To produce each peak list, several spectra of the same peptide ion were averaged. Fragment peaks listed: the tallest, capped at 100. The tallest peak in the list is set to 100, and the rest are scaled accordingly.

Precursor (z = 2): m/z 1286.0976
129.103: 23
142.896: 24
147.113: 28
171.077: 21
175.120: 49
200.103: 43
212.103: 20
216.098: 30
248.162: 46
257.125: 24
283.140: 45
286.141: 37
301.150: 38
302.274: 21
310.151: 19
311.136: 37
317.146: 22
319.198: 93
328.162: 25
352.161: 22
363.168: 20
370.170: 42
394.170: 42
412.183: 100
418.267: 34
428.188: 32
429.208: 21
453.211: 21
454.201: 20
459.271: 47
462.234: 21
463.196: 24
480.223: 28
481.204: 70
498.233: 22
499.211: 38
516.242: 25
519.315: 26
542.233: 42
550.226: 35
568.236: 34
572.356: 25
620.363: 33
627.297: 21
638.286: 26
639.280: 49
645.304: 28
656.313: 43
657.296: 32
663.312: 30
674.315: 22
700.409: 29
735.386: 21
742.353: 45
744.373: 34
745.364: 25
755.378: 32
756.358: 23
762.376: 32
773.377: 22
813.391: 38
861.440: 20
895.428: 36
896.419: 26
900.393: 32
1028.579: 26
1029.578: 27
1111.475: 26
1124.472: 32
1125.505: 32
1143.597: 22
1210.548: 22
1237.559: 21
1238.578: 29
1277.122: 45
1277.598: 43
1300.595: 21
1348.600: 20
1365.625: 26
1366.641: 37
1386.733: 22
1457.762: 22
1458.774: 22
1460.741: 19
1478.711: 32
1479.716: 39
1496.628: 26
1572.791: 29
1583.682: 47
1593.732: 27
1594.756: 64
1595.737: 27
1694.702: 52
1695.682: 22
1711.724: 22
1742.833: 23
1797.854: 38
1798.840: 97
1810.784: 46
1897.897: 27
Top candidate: QAGATSSAVGFN(deam)IQLN(deam)DC(cam)DTTVATK
Confidence: 99%
Other candidates: none in contention
Modified residues: deamidation on N12, deamidation on N16 and carbamidomethylation on C18
Elemental formula: C106H171N29O43S
Calculated monoisotopic mass: 2570.1806 Da
Bonds covered: 19 of 24
Order not fixed by the main ion series: Q1-A2, S7-A8, G10-F11, L15-D17
Ion assignments: 412.18 is b5-17; 1798.84 is y16; 319.20 is y3; 1594.76 is y14; 248.16 is y2; 1277.12 is prec-18(2+); 656.31 is b8-18; 1277.60 is prec-17(2+); 200.10 is b2; 1479.72 is y13; 813.39 is b10-17; 499.21 is b6-17; 301.15 is internal AGAT; 311.14 is b4-17; 1366.64 is y12; 895.43 is y8; 418.27 is y4; 620.36 is y6; 657.30 is b8-17; 755.38 is b9-18; 1238.58 is y11; 147.11 is y1; 1595.74 is y14+i; 1897.90 is y17; 519.32 is y5; 896.42 is y8+i; 328.16 is b4; 516.24 is b6; 257.13 is b3; 756.36 is b9-17; 129.10 is y1-18; 773.38 is b9; 674.32 is b8; 317.15 is internal GATS; 498.23 is b6-18; 429.21 is b5; 735.39 is y7; 1348.60 is y12-18; 310.15 is b4-18

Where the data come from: The material is from Escherichia coli. Dissociation method: HCD.